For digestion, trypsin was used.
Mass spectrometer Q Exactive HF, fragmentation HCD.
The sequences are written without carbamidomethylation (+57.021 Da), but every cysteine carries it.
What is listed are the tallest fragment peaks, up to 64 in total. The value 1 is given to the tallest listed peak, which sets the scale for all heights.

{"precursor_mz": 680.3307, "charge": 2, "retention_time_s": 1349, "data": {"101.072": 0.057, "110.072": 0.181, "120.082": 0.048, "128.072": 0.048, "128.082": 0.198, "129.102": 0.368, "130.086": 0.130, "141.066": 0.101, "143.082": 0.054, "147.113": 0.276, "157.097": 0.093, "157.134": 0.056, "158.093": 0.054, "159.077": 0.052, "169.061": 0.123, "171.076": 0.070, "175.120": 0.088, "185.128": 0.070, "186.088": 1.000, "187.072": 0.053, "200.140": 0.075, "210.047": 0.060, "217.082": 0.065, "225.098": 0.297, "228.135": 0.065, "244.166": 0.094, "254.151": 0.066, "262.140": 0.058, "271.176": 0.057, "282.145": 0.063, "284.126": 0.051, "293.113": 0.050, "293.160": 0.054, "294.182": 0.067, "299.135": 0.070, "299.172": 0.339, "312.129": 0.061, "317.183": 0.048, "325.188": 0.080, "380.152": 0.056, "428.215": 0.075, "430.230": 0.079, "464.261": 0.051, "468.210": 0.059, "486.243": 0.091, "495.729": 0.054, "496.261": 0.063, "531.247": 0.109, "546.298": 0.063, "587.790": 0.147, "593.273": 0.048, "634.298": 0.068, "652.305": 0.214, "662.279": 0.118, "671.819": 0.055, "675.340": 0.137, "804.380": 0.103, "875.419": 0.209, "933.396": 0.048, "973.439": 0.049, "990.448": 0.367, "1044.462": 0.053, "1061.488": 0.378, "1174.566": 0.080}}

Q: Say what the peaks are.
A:
129.102 → y1-H2O
130.086 → y1-NH3
147.113 → y1
157.134 → int(LA-CO)
158.093 → a2
159.077 → int(AD-CO)
169.061 → b2-NH3
185.128 → int(LA)
186.088 → b2
187.072 → int(AD)
200.140 → int(NL-CO)
228.135 → int(NL)
271.176 → a3
282.145 → b3-NH3
299.172 → b3
468.210 → b5-NH3
495.729 → y8(2+)
531.247 → y9(2+)
546.298 → y4
587.790 → y10(2+)
671.819 → precursor-NH3(2+)
675.340 → y5
804.380 → y6
875.419 → y7
990.448 → y8
1044.462 → y9-NH3
1061.488 → y9
1174.566 → y10

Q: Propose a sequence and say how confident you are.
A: ANLADAEERNEK (prob. 0.99)

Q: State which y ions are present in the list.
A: y1, y4, y5, y6, y7, y8, y9 and y10.

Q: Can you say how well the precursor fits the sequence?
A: The computed m/z is 680.3286; the error is therefore +3.1 ppm.

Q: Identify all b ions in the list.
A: b2 and b3.